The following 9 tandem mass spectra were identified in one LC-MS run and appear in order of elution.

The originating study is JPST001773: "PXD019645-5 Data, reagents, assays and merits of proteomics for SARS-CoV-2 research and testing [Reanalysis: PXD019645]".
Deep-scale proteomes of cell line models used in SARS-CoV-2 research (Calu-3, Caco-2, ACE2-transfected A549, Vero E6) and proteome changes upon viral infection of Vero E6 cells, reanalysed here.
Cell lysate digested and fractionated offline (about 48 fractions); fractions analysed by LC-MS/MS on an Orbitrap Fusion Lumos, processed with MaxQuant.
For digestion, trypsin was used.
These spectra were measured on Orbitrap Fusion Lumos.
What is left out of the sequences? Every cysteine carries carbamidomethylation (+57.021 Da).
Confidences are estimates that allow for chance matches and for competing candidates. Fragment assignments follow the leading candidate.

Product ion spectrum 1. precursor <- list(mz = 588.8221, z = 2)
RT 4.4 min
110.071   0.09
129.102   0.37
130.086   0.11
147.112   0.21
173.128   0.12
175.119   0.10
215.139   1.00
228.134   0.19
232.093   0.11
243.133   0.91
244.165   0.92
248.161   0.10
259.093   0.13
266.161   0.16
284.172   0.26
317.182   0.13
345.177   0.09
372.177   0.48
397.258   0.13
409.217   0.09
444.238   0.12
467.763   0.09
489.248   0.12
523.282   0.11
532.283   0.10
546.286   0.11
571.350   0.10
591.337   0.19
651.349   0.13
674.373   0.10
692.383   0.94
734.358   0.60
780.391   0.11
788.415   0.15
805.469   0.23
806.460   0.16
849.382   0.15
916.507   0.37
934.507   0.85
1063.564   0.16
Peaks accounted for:
147.112 y1 +K
284.172 y2 +H
397.258 y3 +L
591.337 y5 +GH
692.383 y6 +T
805.469 y7 +I
934.507 y8 +E
467.763 y8++
1063.564 y9 +E
532.283 y9++
243.133 b2 +LE
372.177 b3 +E
780.391 b7
129.102 y1-H2O
130.086 y1-NH3
266.161 y2-H2O
674.373 y6-H2O
916.507 y8-H2O
523.282 y9-H2O++
215.139 a2
259.093 int(EE)
409.217 int(ITGH)
110.071 Imm-H
Putative IDs:
  LEEITGHLHK	99%
Explained intensity: 68%

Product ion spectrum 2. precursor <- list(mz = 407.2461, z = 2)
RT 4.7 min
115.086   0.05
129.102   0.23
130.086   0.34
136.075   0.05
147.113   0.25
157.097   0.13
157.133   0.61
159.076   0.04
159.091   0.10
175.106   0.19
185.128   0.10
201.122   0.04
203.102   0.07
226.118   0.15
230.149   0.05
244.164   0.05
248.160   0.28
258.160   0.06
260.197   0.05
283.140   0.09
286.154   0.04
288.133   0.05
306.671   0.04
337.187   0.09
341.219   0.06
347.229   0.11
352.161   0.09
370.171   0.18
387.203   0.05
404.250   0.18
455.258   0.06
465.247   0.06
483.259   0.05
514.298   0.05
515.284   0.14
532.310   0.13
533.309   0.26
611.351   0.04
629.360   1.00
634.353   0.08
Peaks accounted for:
147.113 y1 +K
260.197 y2 +I
347.229 y3 +S
404.250 y4 +G
532.310 y5 +Q
629.360 y6 +P
185.128 b2 +AL
129.102 y1-H2O
130.086 y1-NH3
514.298 y5-H2O
515.284 y5-NH3
611.351 y6-H2O
306.671 y6-NH3++
157.133 a2
201.122 int(SI)
226.118 int(PQ)
283.140 int(PQG)
370.171 int(PQGS)
483.259 int(PQGSI)
Putative IDs:
  ALPQGSIK	99%
Explained intensity: 66%

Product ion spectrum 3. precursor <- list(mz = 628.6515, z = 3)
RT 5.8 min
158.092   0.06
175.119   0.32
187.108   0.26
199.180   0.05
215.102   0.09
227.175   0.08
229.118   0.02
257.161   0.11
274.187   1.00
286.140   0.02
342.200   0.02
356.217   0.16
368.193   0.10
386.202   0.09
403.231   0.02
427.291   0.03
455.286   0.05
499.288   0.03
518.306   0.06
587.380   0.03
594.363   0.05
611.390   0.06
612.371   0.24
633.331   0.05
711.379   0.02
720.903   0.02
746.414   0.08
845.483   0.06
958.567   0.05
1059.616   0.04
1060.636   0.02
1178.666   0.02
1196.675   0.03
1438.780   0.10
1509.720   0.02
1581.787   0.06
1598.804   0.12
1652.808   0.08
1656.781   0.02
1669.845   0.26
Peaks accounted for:
175.119 y1 +R
518.306 y4 +SQK
633.331 y5 +D
746.414 y6 +L
845.483 y7 +V
958.567 y8 +L
1059.616 y9 +T
1196.675 y10 +H
1438.780 y13 +GAN
1598.804 y14 +C
1669.845 y15 +A
215.102 b2 +DV
286.140 b3 +A
158.092 y1-NH3
1178.666 y10-H2O
711.379 y13-NH3++
1581.787 y14-NH3
1652.808 y15-NH3
187.108 a2
229.118 int(LD)
257.161 int(QK)
427.291 int(TLVL)
Putative IDs:
  DVACGANHTLVLDSQKR	99%
Explained intensity: 48%

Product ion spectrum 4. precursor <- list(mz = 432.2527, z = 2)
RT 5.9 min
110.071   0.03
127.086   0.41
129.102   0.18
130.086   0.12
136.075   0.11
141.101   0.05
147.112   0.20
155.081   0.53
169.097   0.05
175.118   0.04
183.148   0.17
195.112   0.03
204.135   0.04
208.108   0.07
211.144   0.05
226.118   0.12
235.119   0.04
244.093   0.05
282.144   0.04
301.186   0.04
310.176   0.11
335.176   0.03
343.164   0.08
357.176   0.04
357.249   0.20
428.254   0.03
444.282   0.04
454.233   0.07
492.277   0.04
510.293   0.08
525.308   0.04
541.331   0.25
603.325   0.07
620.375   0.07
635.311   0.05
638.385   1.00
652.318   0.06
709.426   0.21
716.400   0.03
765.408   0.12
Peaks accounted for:
147.112 y1 +K
357.249 y3 +PL
444.282 y4 +S
541.331 y5 +P
638.385 y6 +P
709.426 y7 +A
155.081 b2 +GP
226.118 b3 +A
129.102 y1-H2O
130.086 y1-NH3
620.375 y6-H2O
208.108 b3-H2O
127.086 a2
141.101 int(PA-CO)
169.097 int(PA)
183.148 int(PL-CO)
195.112 int(PP)
211.144 int(PL)
282.144 int(PPS)
492.277 int(PPSPL)
Putative IDs:
  GPAPPSPLK	99%
Explained intensity: 77%

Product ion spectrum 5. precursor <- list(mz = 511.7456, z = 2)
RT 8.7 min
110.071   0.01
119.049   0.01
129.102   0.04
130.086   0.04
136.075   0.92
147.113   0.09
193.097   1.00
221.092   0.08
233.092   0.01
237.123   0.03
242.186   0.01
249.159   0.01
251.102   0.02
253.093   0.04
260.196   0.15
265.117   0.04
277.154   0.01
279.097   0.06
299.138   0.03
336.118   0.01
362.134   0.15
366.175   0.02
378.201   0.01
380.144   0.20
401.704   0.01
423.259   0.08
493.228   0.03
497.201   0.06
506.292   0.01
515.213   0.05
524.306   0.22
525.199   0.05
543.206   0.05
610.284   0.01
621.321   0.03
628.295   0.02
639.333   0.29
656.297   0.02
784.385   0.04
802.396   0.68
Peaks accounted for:
147.113 y1 +K
260.196 y2 +L
423.259 y3 +Y
524.306 y4 +T
639.333 y5 +D
802.396 y6 +Y
401.704 y6++
221.092 b2 +GY
129.102 y1-H2O
130.086 y1-NH3
242.186 y2-H2O
506.292 y4-H2O
621.321 y5-H2O
784.385 y6-H2O
193.097 a2
237.123 int(TY-CO)
249.159 int(YL-CO)
251.102 int(YD-CO)
265.117 int(TY)
277.154 int(YL)
279.097 int(YD)
362.134 int(YDT-H2O)
378.201 int(TYL)
380.144 int(YDT)
493.228 int(DTYL)
543.206 int(YYDT)
136.075 Imm-Y
Putative IDs:
  GYYDTYLK	99%
Explained intensity: 92%

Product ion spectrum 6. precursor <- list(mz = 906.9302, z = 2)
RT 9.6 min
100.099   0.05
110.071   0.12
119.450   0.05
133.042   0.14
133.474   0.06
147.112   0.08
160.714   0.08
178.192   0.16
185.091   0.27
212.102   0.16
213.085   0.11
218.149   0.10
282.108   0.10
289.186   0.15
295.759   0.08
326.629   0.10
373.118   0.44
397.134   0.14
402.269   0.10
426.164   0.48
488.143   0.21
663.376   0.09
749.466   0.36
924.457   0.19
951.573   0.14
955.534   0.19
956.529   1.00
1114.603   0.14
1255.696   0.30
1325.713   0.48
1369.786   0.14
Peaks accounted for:
147.112 y1 +K
218.149 y2 +A
289.186 y3 +A
402.269 y4 +L
749.466 y7 +PLH
951.573 y9 +TT
1325.713 y12 +PNY
213.085 b2 +DP
373.118 b3 +C
488.143 b4 +D
185.091 a2
212.102 int(PN)
110.071 Imm-H
133.042 Imm-C(cam)
Putative IDs:
  DPCDPNYTTPLHLAAK	99%
Explained intensity: 46%

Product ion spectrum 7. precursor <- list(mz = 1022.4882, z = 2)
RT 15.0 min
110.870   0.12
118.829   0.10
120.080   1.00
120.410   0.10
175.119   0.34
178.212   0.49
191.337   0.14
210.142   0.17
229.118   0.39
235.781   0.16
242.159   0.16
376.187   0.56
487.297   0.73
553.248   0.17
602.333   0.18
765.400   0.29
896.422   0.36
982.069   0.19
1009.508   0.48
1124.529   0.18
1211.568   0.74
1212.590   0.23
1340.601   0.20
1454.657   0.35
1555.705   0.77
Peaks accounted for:
175.119 y1 +R
487.297 y4 +NVV
602.333 y5 +D
765.400 y6 +Y
896.422 y7 +M
1009.508 y8 +L
1124.529 y9 +D
1211.568 y10 +S
1340.601 y11 +E
1454.657 y12 +N
1555.705 y13 +T
229.118 b2 +LD
376.187 b3 +F
120.080 Imm-F
Putative IDs:
  LDFITNESDLMYDNVVR	99%
Explained intensity: 76%

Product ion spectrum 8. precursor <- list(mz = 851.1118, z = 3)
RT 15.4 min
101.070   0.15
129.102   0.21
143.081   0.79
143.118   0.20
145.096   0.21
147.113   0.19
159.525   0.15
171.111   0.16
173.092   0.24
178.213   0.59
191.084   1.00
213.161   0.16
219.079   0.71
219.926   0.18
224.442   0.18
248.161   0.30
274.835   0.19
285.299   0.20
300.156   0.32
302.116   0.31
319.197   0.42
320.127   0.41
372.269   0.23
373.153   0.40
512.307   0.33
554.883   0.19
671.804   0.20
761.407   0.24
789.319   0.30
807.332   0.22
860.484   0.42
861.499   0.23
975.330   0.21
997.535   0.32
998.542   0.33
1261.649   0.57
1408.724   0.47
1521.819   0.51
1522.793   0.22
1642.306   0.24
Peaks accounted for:
147.113 y1 +K
248.161 y2 +T
319.197 y3 +A
860.484 y9
997.535 y10 +H
1261.649 y12 +TY
1408.724 y13 +F
761.407 y14++ +L
219.079 b2 +SM
320.127 b3 +T
129.102 y1-H2O
302.116 b3-H2O
373.153 b4-H2O
191.084 a2
143.118 int(GL-CO)
145.096 int(TA-CO)
171.111 int(GL)
173.092 int(TA)
213.161 int(LV)
300.156 int(GLE)
101.070 Imm-Q
998.542 y10 M+1
Putative IDs:
  SMTAQGLELVLFTYHGNSGLLATK	90%
Explained intensity: 60%

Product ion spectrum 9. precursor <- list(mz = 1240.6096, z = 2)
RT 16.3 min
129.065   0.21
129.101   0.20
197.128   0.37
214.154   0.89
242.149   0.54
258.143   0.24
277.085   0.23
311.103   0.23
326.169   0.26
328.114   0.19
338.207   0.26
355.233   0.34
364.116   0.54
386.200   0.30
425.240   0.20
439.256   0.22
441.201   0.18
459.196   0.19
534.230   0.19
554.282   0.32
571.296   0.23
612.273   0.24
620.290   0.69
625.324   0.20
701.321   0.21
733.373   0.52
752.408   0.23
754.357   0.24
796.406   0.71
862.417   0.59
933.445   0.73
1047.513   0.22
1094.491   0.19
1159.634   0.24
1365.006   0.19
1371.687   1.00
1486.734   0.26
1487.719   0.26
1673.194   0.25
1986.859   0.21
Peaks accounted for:
620.290 y5
733.373 y6 +L
862.417 y7 +E
933.445 y8 +A
1159.634 y10 +LL
1371.687 y12 +PD
1486.734 y13 +D
242.149 b2 +QI
355.233 b3 +L
129.101 y1-H2O
258.143 y2-NH3
386.200 y3-H2O
338.207 b3-NH3
425.240 b4-NH3
554.282 b5-NH3
701.321 b6-NH3
214.154 a2
277.085 int(EM[Oxidation])
326.169 int(IDP)
328.114 int(DPD)
364.116 int(SEM[Oxidation])
439.256 int(PDLL)
441.201 int(IDPD)
Putative IDs:
  QILSEM[Oxidation]YIDPDLLAELSEEQK	90%
Explained intensity: 68%